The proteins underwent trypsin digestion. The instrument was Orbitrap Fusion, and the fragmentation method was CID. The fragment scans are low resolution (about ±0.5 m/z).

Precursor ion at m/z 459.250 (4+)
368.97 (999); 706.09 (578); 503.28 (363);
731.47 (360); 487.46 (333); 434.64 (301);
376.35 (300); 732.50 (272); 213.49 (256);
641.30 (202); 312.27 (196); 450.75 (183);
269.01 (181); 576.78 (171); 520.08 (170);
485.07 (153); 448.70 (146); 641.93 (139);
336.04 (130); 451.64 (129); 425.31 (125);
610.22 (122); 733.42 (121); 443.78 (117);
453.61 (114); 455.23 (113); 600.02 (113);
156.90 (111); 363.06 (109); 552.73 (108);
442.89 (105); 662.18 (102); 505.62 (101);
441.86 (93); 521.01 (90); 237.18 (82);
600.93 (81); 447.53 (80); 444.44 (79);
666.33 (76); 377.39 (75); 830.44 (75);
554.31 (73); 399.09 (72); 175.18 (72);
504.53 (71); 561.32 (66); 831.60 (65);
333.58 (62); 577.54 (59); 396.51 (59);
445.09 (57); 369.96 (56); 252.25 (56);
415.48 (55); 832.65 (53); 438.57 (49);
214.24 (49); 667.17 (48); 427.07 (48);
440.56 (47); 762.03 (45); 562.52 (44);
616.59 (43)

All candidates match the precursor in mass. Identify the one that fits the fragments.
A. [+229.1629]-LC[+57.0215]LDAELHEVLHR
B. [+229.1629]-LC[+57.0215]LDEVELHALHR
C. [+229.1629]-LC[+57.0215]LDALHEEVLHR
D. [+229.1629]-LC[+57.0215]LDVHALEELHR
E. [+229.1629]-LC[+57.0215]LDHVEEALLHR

D.

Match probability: 99%
Fragment ions: 156.90 y2^2+; 175.18 y1; 312.27 y2; 368.97 y9^3+; 425.31 y3; 434.64 y7^2+; 520.08 b7^2+; 552.73 y9^2+; 554.31 y4; 576.78 b8^2+; 610.22 y10^2+; 616.59 b3; 641.30 b9^2+; 731.47 b4; 762.03 b11^2+